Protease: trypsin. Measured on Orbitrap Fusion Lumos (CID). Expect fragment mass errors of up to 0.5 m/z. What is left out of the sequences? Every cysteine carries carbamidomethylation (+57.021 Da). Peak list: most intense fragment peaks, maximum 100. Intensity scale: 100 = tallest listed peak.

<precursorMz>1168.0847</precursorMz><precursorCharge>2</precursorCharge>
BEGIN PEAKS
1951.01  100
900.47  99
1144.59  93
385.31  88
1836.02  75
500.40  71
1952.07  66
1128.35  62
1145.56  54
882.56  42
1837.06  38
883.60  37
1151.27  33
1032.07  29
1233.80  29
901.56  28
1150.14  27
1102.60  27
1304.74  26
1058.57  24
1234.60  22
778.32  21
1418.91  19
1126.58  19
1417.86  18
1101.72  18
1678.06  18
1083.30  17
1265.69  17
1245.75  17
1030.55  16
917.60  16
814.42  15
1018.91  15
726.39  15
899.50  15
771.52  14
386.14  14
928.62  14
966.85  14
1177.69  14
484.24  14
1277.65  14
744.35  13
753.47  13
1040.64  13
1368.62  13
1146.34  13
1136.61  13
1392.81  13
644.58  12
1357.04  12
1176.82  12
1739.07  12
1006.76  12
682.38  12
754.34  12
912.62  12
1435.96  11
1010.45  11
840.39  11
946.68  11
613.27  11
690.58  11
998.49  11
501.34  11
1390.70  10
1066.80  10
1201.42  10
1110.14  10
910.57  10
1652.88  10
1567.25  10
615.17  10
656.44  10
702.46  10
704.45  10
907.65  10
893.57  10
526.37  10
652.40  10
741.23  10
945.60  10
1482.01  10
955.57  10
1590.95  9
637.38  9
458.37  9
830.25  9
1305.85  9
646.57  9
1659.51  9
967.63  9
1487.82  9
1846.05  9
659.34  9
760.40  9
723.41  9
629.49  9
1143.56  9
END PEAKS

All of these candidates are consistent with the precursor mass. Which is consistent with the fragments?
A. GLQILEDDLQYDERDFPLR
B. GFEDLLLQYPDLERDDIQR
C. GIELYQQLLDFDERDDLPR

Answer: C

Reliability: confident, 99%
Annotation:
mz,ion
385.31,y3
386.14,y3 13C
500.40,y4
501.34,y4 13C
704.45,b6
753.47,y6-18
771.52,y6
814.42,b7-18
882.56,y7-18
900.47,y7
901.56,y7 13C
917.60,a8
928.62,b8-17
945.60,b8
998.49,y8-17
1040.64,b9-18
1058.57,b9
1083.30,y17^2
1277.65,y10
1390.70,y11
1417.86,b12-18
1418.91,b12-18 13C
1836.02,b15
1837.06,b15 13C
1951.01,b16
1952.07,b16 13C